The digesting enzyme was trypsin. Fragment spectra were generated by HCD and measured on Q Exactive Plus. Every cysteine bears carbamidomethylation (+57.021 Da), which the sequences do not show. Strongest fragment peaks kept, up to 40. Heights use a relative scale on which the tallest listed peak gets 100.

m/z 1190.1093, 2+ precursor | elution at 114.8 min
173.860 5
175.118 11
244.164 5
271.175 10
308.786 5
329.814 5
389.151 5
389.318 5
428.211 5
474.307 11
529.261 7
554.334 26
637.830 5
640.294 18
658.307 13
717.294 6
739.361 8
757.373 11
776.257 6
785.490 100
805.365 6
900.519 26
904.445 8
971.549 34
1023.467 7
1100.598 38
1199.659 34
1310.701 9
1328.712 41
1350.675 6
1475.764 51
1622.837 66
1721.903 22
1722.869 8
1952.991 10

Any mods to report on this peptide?
No, none to report.

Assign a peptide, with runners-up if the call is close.
AAGVETEVFFEVEADPTLSIVR
Match probability: 99%

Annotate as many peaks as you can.
  785.49 y7+
  1622.84 y14+
  1475.76 y13+
  1328.71 y12+
  1100.60 y10+
  1199.66 y11+
  971.55 y9+
  900.52 y8+
  1721.90 y15+
  640.29 b7-H2O+
  658.31 b7+
  175.12 y1+
  474.31 y4+
  757.37 b8+
  1310.70 y12-H2O+
  904.45 b9+
  739.36 b8-H2O+
  529.26 b6+
  428.21 b5+

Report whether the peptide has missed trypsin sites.
Zero missed sites.

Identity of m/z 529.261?
m/z 529.261 is b6+: the first 6 residues (AAGVET), charge 1+.